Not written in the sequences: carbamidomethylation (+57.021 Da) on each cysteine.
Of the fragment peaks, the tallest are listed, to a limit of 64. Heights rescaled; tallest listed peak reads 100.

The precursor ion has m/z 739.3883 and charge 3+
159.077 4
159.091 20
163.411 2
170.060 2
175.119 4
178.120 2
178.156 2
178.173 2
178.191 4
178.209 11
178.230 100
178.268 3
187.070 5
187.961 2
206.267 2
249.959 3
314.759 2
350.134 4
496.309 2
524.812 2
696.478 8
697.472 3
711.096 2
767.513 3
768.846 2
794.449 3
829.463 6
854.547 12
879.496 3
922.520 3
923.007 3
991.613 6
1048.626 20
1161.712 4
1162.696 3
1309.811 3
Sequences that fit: {"GEWSVAYDFLGHSAPIIVVR": "99%"}
PTMs: none; Formula: C104H154N26O28; Calculated monoisotopic mass: 2215.1426 Da; Error: +0.2 ppm; Intensity explained: 39%; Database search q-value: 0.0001; Neutral mass: 2215.143 Da; Order not fixed by the main ion series: G1-E2, S4-V5, A6-F9, P15-V19
Fragment matches: 1048.626 -> y10, 159.091 -> imm W, 854.547 -> y8, 696.478 -> y6, 991.613 -> y9, 829.463 -> y15(2+), 187.070 -> b2, 175.119 -> y1, 350.134 -> internal AYD, 159.077 -> a2, 1161.712 -> y11, 922.520 -> y17(2+), 767.513 -> y7, 524.812 -> y10(2+), 496.309 -> y9(2+)

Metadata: The biological material was derived from Arabidopsis thaliana. Digestion: trypsin. Fragmentation used: HCD.